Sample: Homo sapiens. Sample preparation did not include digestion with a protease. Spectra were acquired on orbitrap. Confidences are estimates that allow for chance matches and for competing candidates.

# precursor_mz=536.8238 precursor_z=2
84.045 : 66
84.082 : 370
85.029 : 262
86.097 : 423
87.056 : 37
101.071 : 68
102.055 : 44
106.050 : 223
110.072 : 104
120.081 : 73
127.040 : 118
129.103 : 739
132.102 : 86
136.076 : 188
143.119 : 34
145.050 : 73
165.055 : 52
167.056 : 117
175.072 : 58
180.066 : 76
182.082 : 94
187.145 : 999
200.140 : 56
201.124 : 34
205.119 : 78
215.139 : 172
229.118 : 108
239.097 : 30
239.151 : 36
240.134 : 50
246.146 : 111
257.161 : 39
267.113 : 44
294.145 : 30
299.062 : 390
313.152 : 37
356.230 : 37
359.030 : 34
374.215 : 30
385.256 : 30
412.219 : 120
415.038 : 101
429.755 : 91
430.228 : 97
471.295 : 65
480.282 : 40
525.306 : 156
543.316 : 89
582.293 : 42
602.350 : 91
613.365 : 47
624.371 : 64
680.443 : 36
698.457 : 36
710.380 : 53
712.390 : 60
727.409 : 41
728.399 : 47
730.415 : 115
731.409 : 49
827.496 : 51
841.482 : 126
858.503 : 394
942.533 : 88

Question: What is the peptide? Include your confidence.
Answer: TLKQKVENL
Certainty: 99%

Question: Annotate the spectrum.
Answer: E-H2O immonium = 84.045; K-NH3 immonium = 84.082; L/I immonium = 86.097; N immonium = 87.056; Q immonium = 101.071; E immonium = 102.055; y1 = 132.102; a2 = 187.145; b2 = 215.139; y2-NH3 = 229.118; y2 = 246.146; internal-QKV = 356.230; internal-KQK = 385.256; y7++ = 429.755; b4 = 471.295; y5 = 602.350; b6-H2O = 680.443; b6 = 698.457; y6-H2O = 712.390; y6 = 730.415; b7 = 827.496; y7-NH3 = 841.482; y7 = 858.503

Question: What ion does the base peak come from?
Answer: That's a2 at m/z 187.145, in other words the first 2 residues (TL), charge 1+, minus CO.